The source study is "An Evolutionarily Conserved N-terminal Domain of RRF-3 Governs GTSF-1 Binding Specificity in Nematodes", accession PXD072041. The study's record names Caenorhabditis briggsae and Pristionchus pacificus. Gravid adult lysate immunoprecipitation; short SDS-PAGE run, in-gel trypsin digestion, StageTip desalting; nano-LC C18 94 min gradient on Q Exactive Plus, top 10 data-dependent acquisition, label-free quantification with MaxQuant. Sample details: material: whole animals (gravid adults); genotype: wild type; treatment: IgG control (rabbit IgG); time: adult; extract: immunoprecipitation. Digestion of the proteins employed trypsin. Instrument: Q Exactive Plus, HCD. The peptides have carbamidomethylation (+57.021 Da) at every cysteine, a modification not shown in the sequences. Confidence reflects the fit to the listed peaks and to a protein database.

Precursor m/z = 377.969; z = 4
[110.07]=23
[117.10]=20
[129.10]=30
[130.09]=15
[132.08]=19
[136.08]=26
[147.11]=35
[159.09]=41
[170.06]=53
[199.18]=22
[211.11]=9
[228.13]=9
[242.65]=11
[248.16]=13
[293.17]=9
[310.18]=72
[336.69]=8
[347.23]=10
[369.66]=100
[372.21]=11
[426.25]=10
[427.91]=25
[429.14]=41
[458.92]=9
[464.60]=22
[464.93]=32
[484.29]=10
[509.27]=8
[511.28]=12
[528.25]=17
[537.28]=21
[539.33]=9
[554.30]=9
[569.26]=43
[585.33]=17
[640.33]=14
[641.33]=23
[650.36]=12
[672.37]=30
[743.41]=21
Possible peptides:
1. VQARPTLASTHVTK (99%)
Modified residues: none
Chemical formula: C65H113N21O20
Bond coverage: 8 of 13
Precursor neutral mass: 1507.847 Da
Order not shown by the fragments: V1-Q2, A3-L7
Assigned peaks:
[110.07]=23 <imm. H>
[117.10]=20 <?>
[129.10]=30 <y1-H2O>
[130.09]=15 <y1-NH3>
[132.08]=19 <?>
[136.08]=26 <?>
[147.11]=35 <y1>
[159.09]=41 <?>
[170.06]=53 <?>
[199.18]=22 <?>
[211.11]=9 <b2-NH3>
[228.13]=9 <b2>
[242.65]=11 <y4(2+)>
[248.16]=13 <y2>
[293.17]=9 <y5(2+)>
[310.18]=72 <?>
[336.69]=8 <y6(2+)>
[347.23]=10 <y3>
[369.66]=100 <?>
[372.21]=11 <y7(2+)>
[426.25]=10 <internal-ARPT>
[427.91]=25 <y12(3+)>
[429.14]=41 <?>
[458.92]=9 <?>
[464.60]=22 <?>
[464.93]=32 <?>
[484.29]=10 <y4>
[509.27]=8 <?>
[511.28]=12 <?>
[528.25]=17 <?>
[537.28]=21 <?>
[539.33]=9 <?>
[554.30]=9 <?>
[569.26]=43 <?>
[585.33]=17 <y5>
[640.33]=14 <?>
[641.33]=23 <?>
[650.36]=12 <?>
[672.37]=30 <y6>
[743.41]=21 <y7>